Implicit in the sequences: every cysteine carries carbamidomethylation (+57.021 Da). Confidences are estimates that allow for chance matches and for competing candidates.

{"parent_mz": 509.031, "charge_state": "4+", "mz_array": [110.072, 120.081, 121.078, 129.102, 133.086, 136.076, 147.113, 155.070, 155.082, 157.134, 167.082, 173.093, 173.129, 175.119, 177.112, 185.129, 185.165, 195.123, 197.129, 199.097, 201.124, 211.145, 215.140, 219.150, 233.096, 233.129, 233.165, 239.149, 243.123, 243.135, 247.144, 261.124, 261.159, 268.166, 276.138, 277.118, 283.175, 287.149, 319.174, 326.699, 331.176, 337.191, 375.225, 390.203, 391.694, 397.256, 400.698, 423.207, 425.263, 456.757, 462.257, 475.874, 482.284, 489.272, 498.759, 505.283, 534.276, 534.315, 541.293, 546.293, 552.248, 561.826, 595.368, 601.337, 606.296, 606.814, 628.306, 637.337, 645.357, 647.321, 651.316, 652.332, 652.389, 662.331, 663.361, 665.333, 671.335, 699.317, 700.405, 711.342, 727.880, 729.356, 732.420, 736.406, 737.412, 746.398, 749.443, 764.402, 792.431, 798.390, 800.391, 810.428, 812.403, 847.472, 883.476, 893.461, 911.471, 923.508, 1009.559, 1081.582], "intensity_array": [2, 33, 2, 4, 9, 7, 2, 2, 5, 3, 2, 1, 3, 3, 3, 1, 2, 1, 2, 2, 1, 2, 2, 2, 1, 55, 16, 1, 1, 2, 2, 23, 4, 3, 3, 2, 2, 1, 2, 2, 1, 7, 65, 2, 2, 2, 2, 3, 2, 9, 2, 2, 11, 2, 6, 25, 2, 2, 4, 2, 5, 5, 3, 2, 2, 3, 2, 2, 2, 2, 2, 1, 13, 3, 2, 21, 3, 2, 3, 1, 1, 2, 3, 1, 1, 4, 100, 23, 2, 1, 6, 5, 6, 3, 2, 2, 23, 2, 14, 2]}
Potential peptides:
1. M[+15.9949]KFELVFIPYPGIGHLR (0.99)
PTMs: oxidation on M1; Elemental formula: C98H149N23O22S; Monoisotopic mass: 2032.0968 Da; From protein: UDP-glycosyltransferase 71B7 (UGT71B7, Q9LSY5); Position in protein: 1-17; Measured neutral mass: 2032.095 Da; Order taken from the database: M1-K2, H15-L16
Annotated peaks: 110.072 (imm(H)), 120.081 (imm(F)), 136.076 (imm(Y)), 155.082 (internal PG), 175.119 (y1+), 211.145 (internal IP), 215.140 (internal EL-CO), 219.150 (internal VF-CO), 233.129 (internal PY-CO), 233.165 (internal FI-CO), 243.135 (internal EL), 247.144 (internal VF), 261.124 (internal PY), 261.159 (internal FI), 268.166 (internal PGI), 276.138 (b2+), 277.118 (internal FE), 326.699 (y6++), 337.191 (y9+++), 375.225 (y7++), 390.203 (internal FEL), 423.207 (b3+), 425.263 (y3+), 456.757 (y8++), 482.284 (y4+), 489.272 (internal FELV), 505.283 (y9++), 552.248 (b4+), 561.826 (y10++), 595.368 (y5+), 601.337 (b5-CH4SO+), 637.337 (a5+), 647.321 (b5-H2O+), 652.389 (y6+), 665.333 (b5+), 700.405 (b6-CH4SO+), 732.420 (y7-NH3+), 736.406 (a6+), 746.398 (b6-H2O+), 749.443 (y7+), 764.402 (b6+), 847.472 (b7-CH4SO+), 883.476 (a7+), 893.461 (b7-H2O+), 911.471 (b7+), 1009.559 (y9+)

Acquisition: The origin of the sample is Arabidopsis thaliana. Recorded for this sample: material: aerial parts; treatment: wind 4 m/s for 5 min; genotype: MKK1-TurboID transgenic. The instrument in this experiment was Orbitrap Fusion Lumos.